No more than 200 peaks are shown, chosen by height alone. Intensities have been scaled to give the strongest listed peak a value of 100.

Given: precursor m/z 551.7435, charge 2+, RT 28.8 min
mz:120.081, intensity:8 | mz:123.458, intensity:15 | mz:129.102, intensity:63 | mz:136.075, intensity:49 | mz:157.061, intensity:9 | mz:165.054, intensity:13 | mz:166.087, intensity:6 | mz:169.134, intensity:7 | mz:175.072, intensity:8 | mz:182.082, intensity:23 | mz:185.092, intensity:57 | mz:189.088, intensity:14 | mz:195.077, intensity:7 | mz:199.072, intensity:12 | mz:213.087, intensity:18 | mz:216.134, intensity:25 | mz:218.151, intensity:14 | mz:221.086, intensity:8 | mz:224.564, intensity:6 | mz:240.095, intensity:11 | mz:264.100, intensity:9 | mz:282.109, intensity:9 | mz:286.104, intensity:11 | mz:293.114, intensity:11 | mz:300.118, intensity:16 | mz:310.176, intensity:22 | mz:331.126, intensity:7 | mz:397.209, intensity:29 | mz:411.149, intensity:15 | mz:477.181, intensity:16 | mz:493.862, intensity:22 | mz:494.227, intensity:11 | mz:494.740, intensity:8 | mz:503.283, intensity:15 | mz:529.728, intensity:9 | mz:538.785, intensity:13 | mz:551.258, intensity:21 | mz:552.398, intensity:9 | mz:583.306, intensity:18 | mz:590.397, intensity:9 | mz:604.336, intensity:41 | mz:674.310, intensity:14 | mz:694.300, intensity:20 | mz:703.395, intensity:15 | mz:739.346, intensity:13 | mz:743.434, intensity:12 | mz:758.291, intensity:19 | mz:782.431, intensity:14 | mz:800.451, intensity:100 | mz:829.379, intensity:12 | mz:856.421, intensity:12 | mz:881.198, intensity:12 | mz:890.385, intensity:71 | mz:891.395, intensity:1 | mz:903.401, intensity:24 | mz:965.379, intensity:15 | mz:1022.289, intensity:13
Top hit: DPSENYSKY [confident]
Mods: none | Chemical formula: C48H67N11O19 | Precursor mass error: +9.9 ppm | Intensity explained: 35% | Bonds covered: 7 of 8 | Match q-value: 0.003 | Source protein: DNA mismatch repair protein Msh6 (MSH6, P52701) | Location: 530-538 | Protein's organism: Homo sapiens | Order not shown by the fragments: N5-Y6
What each peak is: [(182.082, "y1"), (310.176, "y2"), (397.209, "y3"), (674.310, "y5"), (890.385, "y7"), (494.227, "y8 2+"), (213.087, "b2"), (300.118, "b3"), (195.077, "b2-H2O"), (282.109, "b3-H2O"), (411.149, "b4-H2O"), (903.401, "b8-H2O"), (185.092, "a2"), (331.126, "internal SEN"), (136.075, "immonium Y"), (891.395, "y7 M+1")]

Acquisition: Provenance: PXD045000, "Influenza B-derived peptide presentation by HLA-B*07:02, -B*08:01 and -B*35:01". Sample: Homo sapiens. The sample: strain: C1R.B*35:01; material: B-lymphoblastoid cells; genotype: transfected with HLA-B*35:01; treatment: uninfected; extract: HLA class I peptides immunopurified with W6/32 antibody; fraction: pool 7. Prep note: protease digestion skipped. The mass spectrometer used for acquisition was Q Exactive.